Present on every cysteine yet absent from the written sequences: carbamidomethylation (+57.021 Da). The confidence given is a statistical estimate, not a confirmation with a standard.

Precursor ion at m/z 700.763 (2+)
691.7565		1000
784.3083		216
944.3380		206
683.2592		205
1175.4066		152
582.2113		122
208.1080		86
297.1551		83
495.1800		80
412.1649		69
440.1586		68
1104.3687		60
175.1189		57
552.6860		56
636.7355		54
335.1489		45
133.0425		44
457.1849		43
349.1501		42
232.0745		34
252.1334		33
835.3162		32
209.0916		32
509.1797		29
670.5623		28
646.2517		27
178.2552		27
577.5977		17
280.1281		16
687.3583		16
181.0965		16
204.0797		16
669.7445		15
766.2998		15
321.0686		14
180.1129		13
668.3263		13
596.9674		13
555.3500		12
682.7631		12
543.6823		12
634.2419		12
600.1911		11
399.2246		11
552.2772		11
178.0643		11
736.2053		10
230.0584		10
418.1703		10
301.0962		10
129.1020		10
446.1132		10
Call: QPACCTTSCCR
Match probability: 0.99
Modified residues: only the fixed ones
Molecular formula: C50H85N19O20S4
Calculated monoisotopic mass: 1399.5101 Da
Explained intensity: 84%
Cleavages seen: 10 of 10
Neutral mass: 1399.511 Da
Peak annotations:
133.0425 → immonium C(cam)
175.1189 → y1
204.0797 → int. AC-CO
208.1080 → b2-H2O
209.0916 → b2-NH3
232.0745 → int. AC
280.1281 → b3-NH3
297.1551 → b3
321.0686 → int. CC
335.1489 → y2
440.1586 → b4-NH3
457.1849 → b4
495.1800 → y3
543.6823 → y8-H2O++
552.6860 → y8++
582.2113 → y4
600.1911 → b5-NH3
636.7355 → y10++
683.2592 → y5
691.7565 → prec-H2O++
766.2998 → y6-H2O
784.3083 → y6
944.3380 → y7
1104.3687 → y8
1175.4066 → y9

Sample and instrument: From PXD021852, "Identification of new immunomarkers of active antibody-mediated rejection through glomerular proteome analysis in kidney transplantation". organism=Homo sapiens. Proteins were cut into peptides with trypsin. The instrument used was Orbitrap Fusion Lumos.